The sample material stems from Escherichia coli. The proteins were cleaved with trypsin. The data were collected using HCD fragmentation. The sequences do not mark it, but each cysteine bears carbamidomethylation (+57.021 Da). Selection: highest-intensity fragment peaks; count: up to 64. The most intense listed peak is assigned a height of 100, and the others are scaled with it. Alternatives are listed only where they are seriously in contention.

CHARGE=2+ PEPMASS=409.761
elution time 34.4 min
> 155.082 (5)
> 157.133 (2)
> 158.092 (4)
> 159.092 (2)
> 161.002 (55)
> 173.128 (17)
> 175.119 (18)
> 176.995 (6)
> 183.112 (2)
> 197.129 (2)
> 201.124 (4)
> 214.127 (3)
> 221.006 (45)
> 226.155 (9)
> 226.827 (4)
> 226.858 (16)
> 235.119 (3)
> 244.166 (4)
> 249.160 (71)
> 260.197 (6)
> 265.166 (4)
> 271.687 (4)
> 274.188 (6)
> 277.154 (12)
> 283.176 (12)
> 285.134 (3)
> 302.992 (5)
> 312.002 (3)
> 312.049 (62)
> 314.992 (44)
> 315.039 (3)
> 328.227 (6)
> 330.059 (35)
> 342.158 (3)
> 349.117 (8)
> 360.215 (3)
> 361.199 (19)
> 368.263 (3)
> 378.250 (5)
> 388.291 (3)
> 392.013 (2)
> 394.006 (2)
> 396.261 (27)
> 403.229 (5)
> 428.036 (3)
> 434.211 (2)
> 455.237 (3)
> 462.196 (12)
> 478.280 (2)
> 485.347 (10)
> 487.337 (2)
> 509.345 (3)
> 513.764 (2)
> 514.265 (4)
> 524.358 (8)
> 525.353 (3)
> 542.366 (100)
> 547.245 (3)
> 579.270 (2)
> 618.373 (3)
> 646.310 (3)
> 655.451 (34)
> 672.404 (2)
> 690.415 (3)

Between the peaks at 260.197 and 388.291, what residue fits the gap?
That is a gap of 128.094, so it matches lysine (K) (residue mass 128.095).

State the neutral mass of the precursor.
M = (m/z − 1.00728) × 2 = 817.507 Da.

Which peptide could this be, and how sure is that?
YLGPKLK (very strong, 99%)

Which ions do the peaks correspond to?
a2 = 249.16, y2 = 260.20, y5^2 = 271.69, b2 = 277.15, int GPK = 283.18, y6^2 = 328.23, y3 = 388.29, int LGPK = 396.26, y4 = 485.35, y5 = 542.37, y6 = 655.45, b6 = 672.40